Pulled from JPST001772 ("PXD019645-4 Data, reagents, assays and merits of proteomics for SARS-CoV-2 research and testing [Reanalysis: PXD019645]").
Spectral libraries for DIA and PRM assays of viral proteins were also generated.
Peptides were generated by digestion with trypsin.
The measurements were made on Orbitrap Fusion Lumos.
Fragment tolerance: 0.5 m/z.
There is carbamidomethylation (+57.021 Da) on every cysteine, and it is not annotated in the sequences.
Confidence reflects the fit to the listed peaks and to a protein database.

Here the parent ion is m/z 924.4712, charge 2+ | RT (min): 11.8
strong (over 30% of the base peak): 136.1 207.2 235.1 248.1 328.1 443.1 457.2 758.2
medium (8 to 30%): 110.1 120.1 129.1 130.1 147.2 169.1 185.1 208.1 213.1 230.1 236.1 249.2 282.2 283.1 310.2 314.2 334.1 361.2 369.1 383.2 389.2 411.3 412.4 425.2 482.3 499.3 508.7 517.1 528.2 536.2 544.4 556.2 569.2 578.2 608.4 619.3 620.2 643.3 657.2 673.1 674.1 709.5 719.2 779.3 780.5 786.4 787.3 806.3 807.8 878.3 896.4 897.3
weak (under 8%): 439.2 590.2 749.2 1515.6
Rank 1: YAVPALEAHCVEFLTK
Match confidence: 99%
Mass error: -0.5 ppm
Bond coverage: 7 of 15
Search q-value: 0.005
Ion assignments:
147.2  y1 +K
248.1  y2 +T
361.2  y3 +L
896.4  y7
709.5  y12++
758.2  y13++ +P
235.1  b2 +YA
334.1  b3 +V
129.1  y1-H2O
230.1  y2-H2O
619.3  y5-H2O
749.2  y13-H2O++
207.2  a2
110.1  imm(H)
120.1  imm(F)